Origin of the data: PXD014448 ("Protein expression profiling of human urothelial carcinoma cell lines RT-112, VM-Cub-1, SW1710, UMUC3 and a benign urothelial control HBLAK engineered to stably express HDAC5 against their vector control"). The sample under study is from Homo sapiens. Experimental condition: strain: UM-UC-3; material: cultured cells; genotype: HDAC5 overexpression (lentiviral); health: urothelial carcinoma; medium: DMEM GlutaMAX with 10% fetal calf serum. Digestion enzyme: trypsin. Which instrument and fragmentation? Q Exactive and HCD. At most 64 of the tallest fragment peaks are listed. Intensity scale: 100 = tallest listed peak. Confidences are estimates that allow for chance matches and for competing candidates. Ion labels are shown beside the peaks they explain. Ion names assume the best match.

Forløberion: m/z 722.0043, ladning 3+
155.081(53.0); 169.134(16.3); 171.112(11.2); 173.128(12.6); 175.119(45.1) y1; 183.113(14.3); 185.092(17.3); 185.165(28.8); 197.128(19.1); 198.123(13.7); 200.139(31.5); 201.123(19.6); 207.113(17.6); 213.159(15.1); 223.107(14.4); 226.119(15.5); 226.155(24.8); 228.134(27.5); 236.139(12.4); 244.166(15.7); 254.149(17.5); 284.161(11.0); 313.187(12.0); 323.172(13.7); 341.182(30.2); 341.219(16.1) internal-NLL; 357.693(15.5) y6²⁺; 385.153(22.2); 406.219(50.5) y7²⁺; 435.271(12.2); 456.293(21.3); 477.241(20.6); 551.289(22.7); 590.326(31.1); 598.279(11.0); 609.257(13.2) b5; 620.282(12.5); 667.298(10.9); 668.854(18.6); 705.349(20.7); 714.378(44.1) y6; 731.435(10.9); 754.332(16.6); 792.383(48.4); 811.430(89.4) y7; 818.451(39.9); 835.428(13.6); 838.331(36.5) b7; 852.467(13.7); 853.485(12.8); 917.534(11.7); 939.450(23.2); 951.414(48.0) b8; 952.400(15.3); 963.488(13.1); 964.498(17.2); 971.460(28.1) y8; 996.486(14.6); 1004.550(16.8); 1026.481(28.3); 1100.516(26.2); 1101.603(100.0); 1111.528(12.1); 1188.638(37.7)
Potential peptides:
- NDIHEDNLLEC(cam)PPEELAR (90%)
Modified residues: carbamidomethylation on C11; Molecular formula: C90H142N26O34S; Precursor error: +0.4 ppm; Explained intensity: 25%; Protein: Helicase-like transcription factor (HLTF, Q14527); Taxon: Homo sapiens; Neutral mass: 2162.991 Da; Stretches of unproven order: N1-E5, D6-N7, L9-E10, P13-A17
Probable second peptide in the scan: GPVSPSVSFQPLAR (2+, m/z 721.39): 155.08 (b2); 254.15 (b3); 341.18 (b4); 456.29 (y4); 818.45 (y7); 1004.55 (y9); 1101.60 (y10); 1188.64 (y11)